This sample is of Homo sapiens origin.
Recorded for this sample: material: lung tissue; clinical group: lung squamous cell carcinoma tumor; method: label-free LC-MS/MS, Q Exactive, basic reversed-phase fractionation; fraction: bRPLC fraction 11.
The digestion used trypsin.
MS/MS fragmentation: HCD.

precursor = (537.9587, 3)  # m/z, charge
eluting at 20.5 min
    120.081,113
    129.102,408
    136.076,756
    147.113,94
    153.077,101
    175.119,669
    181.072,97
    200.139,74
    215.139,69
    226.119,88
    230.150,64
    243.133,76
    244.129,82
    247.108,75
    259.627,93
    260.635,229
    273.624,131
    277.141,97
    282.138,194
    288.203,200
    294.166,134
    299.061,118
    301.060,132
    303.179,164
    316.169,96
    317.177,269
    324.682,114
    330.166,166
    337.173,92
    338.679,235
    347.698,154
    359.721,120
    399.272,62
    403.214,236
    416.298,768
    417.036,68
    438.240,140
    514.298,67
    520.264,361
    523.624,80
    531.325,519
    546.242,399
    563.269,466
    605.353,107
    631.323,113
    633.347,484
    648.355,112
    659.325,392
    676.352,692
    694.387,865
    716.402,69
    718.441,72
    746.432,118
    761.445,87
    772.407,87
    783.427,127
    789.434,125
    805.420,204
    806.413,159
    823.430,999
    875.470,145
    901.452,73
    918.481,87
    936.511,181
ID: [+43.0058]-HRPELIEYDKLR - high
Mods: carbamylation on the N-terminus | Calculated monoisotopic mass: 1610.8529 Da | Intensity explained: 69% | Protein's organism: Homo sapiens | Neutral mass: 1610.854 Da
Identified fragments: 136.076 imm. Y, 153.077 a1, 175.119 y1, 181.072 b1, 200.139 y3-NH3^2, 215.139 internal-EL-CO, 243.133 internal-EL, 244.129 internal-DK, 273.624 b4-NH3^2, 282.138 b4^2, 288.203 y2, 330.166 b5-NH3^2, 337.173 b2, 338.679 b5^2, 347.698 y5^2, 399.272 y3-NH3, 403.214 y6-H2O^2, 416.298 y3, 514.298 y4-NH3, 531.325 y4, 546.242 b4-NH3, 563.269 b4, 648.355 a5, 659.325 b5-NH3, 676.352 b5, 694.387 y5, 716.402 y11^2, 761.445 a6, 772.407 b6-NH3, 789.434 b6, 805.420 y6-H2O, 823.430 y6, 901.452 b7-NH3, 918.481 b7, 936.511 y7